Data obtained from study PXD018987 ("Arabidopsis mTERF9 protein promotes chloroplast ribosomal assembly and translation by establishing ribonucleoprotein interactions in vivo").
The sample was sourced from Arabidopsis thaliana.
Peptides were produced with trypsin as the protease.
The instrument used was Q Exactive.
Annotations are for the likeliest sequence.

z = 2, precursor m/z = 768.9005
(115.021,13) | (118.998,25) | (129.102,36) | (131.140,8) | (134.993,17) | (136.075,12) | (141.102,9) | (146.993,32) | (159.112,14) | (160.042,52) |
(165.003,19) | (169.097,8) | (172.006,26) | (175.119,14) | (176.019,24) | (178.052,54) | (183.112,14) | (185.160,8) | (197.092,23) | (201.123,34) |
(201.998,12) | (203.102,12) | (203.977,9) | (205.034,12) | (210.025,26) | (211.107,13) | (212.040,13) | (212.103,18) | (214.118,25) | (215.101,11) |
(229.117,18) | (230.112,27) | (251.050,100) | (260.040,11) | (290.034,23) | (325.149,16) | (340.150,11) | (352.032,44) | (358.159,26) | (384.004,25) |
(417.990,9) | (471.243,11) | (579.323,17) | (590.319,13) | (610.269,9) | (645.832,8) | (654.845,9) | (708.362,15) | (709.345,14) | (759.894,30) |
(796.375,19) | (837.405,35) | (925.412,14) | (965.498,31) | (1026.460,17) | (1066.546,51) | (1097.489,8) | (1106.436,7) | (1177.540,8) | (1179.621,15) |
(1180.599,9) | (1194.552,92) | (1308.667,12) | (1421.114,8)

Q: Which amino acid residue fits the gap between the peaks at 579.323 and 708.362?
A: Spacing 129.039 -> glutamate (E), residue mass 129.043.

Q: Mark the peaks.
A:
y1 175.119
y5 579.323
y6 708.362
y7 837.405
y8 965.498
y9 1066.546
y10 1179.621
y10 2+ 590.319
y11 1308.667
y11 2+ 654.845
b2 229.117
b3 358.159
b4 471.243
y11-H2O 2+ 645.832
b2-H2O 211.107
b3-H2O 340.150
a2 201.123
precursor-H2O 2+ 759.894

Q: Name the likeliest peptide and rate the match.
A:
1) EVELTKEESGFLR [99%]